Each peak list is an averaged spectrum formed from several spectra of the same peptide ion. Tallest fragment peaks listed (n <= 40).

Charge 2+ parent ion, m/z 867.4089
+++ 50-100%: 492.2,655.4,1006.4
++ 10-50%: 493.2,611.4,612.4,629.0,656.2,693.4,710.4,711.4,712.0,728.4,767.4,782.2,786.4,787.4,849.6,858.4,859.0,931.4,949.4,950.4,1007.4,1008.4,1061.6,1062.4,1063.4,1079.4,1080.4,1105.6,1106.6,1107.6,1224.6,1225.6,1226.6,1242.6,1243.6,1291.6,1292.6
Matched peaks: y4 at 492.2, y5 +Y at 655.4, y6 +M at 786.4, y7 +Y at 949.4, y8 +G at 1006.4, y9 +V at 1105.6, y10 +W at 1291.6, b7 at 728.4, b10 +GYM at 1079.4, b11 +Y at 1242.6, b6-H2O at 611.4, b6-NH3 at 612.4, b7-H2O at 710.4, b7-NH3 at 711.4, b8-H2O at 767.4, b10-H2O at 1061.6, b11-H2O at 1224.6, b11-NH3 at 1225.6, b9-NH3 or y7-H2O at 931.4, prec-H2O^2 at 858.4, y4 M+1 at 493.2, y6 M+1 at 787.4, y8 M+1 at 1007.4, b10-H2O M+1 at 1062.4, b10 M+1 at 1080.4, y9 M+1 at 1106.6, b11-NH3 M+1 at 1226.6, b11 M+1 at 1243.6, y10 M+1 at 1292.6
Ranking:
- AVNGTWVGYMYPGYR 0.99
Modifications: none | Order not shown by the fragments: A1-T5, P12-R15

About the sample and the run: The sample derives from Danio rerio. Ion dissociation was performed by CID. Fragment tolerance: 0.5 m/z.